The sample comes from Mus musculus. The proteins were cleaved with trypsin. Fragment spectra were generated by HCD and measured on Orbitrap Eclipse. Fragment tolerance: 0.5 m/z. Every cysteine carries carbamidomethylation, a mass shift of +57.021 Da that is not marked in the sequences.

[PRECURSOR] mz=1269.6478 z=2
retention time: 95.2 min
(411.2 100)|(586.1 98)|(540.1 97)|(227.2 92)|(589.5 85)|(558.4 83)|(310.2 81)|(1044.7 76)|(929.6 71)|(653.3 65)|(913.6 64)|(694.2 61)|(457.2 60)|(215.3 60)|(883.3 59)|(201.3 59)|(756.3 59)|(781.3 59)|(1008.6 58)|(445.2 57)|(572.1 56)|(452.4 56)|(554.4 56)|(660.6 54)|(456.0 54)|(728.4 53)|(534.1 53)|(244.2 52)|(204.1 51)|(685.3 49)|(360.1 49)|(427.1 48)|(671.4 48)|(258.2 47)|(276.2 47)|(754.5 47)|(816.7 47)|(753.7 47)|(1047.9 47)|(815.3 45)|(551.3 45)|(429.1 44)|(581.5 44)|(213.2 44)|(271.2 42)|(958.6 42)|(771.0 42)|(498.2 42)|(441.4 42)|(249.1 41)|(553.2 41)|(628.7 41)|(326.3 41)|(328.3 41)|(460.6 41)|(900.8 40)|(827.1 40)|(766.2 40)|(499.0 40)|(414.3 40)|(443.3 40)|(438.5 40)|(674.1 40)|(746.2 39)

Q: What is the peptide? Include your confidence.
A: {"LTLTELIDFYGIDDNLLHYNR": "99%"}

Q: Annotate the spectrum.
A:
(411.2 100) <n/a>|(586.1 98) <n/a>|(540.1 97) <n/a>|(227.2 92) <n/a>|(589.5 85) <y4>|(558.4 83) <b5>|(310.2 81) <n/a>|(1044.7 76) <y8>|(929.6 71) <y7>|(653.3 65) <n/a>|(913.6 64) <n/a>|(694.2 61) <n/a>|(457.2 60) <n/a>|(215.3 60) <b2>|(883.3 59) <n/a>|(201.3 59) <n/a>|(756.3 59) <n/a>|(781.3 59) <n/a>|(1008.6 58) <n/a>|(445.2 57) <n/a>|(572.1 56) <n/a>|(452.4 56) <y3>|(554.4 56) <n/a>|(660.6 54) <n/a>|(456.0 54) <n/a>|(728.4 53) <n/a>|(534.1 53) <n/a>|(244.2 52) <n/a>|(204.1 51) <n/a>|(685.3 49) <n/a>|(360.1 49) <n/a>|(427.1 48) <n/a>|(671.4 48) <b6>|(258.2 47) <n/a>|(276.2 47) <n/a>|(754.5 47) <n/a>|(816.7 47) <n/a>|(753.7 47) <n/a>|(1047.9 47) <n/a>|(815.3 45) <n/a>|(551.3 45) <n/a>|(429.1 44) <n/a>|(581.5 44) <n/a>|(213.2 44) <n/a>|(271.2 42) <n/a>|(958.6 42) <n/a>|(771.0 42) <n/a>|(498.2 42) <n/a>|(441.4 42) <n/a>|(249.1 41) <n/a>|(553.2 41) <n/a>|(628.7 41) <n/a>|(326.3 41) <n/a>|(328.3 41) <b3>|(460.6 41) <n/a>|(900.8 40) <n/a>|(827.1 40) <n/a>|(766.2 40) <n/a>|(499.0 40) <n/a>|(414.3 40) <n/a>|(443.3 40) <n/a>|(438.5 40) <n/a>|(674.1 40) <n/a>|(746.2 39) <n/a>

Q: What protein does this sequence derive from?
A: Swi5-dependent recombination DNA repair protein 1 homolog (Sfr1, Q8BP27), residues 291 to 311.